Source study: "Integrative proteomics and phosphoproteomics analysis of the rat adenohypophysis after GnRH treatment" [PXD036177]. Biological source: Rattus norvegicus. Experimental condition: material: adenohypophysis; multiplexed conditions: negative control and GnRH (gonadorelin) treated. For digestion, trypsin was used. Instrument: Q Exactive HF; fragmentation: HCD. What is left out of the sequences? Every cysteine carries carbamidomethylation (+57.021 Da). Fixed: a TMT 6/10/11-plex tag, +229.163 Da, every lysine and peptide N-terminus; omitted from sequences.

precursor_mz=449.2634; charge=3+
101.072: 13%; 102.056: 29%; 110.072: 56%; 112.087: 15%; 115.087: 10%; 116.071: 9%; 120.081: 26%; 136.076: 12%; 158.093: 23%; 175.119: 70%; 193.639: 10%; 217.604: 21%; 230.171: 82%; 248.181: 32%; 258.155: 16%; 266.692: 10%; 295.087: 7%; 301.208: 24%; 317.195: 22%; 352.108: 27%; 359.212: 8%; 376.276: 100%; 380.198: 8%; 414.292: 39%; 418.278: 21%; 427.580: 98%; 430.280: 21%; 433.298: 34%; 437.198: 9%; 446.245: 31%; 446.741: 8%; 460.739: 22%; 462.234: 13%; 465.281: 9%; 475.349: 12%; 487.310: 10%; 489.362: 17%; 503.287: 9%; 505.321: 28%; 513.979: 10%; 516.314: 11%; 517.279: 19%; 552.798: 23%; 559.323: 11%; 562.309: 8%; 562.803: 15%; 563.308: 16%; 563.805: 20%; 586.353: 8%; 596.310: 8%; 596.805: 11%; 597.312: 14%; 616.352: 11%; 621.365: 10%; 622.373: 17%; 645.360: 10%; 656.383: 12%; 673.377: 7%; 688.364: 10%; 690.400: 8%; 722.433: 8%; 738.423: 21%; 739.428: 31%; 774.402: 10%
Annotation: 376.276 [y1 +K], 505.321 [y2 +E], 317.195 [y3^2 +Q], 690.400 [y4 +G], 359.212 [b1 +E], 446.245 [b2 +S], 656.383 [b4 +PL], 487.310 [y2-H2O], 616.352 [y3-NH3], 673.377 [y4-NH3], 101.072 [Q immonium], 102.056 [E immonium], 230.171 [cleaved tag]
First choice: ESPLGQEK
Confidence: 0.99
Calculated monoisotopic mass: 1344.7655 Da
Mass error: +2.1 ppm
Explained intensity: 27%
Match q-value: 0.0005
Taxon: Rattus norvegicus
Stretches of unproven order: P3-L4